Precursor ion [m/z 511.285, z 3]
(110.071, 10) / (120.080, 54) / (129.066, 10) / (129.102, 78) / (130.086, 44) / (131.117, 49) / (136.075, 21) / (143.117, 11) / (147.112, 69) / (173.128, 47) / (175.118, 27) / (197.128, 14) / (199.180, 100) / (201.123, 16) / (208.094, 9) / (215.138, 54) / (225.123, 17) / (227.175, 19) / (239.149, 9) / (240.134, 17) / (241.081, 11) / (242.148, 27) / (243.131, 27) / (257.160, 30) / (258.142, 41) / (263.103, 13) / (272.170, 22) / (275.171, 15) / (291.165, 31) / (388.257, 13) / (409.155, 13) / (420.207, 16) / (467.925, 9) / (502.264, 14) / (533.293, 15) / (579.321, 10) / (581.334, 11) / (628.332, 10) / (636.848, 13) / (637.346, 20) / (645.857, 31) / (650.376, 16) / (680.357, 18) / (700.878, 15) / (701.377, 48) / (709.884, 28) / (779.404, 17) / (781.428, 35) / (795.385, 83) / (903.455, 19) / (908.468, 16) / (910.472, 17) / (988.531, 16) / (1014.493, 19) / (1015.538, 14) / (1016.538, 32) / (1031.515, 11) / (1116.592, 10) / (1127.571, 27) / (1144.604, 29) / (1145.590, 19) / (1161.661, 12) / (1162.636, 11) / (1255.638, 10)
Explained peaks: 147.112 (y1) | 275.171 (y2) | 388.257 (y3) | 1161.661 (y9) | 581.334 (y9(2+)) | 645.857 (y10(2+)) | 709.884 (y11(2+)) | 242.148 (b2) | 1031.515 (b8) | 1144.604 (b9) | 129.102 (y1-H2O) | 130.086 (y1-NH3) | 257.160 (y2-H2O) | 258.142 (y2-NH3) | 636.848 (y10-H2O(2+)) | 637.346 (y10-NH3(2+)) | 700.878 (y11-H2O(2+)) | 701.377 (y11-NH3(2+)) | 225.123 (b2-NH3) | 1014.493 (b8-NH3) | 1127.571 (b9-NH3) | 120.080 (immonium F)
Call: IQEELDRFLLQK, 0.99
Modified residues: none
Chemical formula: C69H114N18O21
Monoisotopic mass: 1530.8406 Da
Bond coverage: 7 of 11
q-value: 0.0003
Protein's organism: Homo sapiens
Measured neutral mass: 1530.833 Da
Order taken from the database: E4-F8
Likely interfering peptide: LIDFLESGK, charge 2, m/z 511.28; its peaks: 227.175 (b2) | 291.165 (y3) | 420.207 (y4) | 533.293 (y5) | 680.357 (y6) | 795.385 (y7) | 908.468 (y8)

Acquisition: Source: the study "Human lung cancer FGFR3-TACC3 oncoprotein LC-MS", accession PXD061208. Organism: Homo sapiens. Sample conditions: strain: A549; material: cell lysate immunoprecipitate; genotype: FGFR3 overexpression; extract: anti-FLAG immunoprecipitation. The peptides come from proteins digested with trypsin. Fragmentation: HCD; instrument: Orbitrap Exploris 480.